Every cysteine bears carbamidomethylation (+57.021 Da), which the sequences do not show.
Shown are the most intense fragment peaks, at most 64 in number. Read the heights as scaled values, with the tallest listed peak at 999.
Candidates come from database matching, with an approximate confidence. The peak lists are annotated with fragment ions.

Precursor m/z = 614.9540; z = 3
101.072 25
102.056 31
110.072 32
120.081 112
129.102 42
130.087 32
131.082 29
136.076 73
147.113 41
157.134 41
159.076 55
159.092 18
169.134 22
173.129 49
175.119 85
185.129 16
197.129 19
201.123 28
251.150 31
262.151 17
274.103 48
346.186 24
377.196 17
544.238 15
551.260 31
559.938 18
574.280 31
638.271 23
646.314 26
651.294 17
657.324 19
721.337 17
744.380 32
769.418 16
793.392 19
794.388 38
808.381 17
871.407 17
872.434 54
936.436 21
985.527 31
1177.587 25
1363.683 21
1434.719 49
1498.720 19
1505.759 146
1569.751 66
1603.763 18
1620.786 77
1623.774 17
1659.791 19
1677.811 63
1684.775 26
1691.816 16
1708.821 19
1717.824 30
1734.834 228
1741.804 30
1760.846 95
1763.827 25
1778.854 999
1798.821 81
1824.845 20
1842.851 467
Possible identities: unassigned
Observed mass: 1841.840 Da

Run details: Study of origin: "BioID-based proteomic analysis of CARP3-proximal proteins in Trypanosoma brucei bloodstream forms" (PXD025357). The sample was taken from Trypanosoma brucei. The sample: material: cells; time: bloodstream form. Digest: trypsin. The measurements were made on Q Exactive. Multiply charged fragments may be listed at their singly charged m/z, since the data were charge-deconvoluted.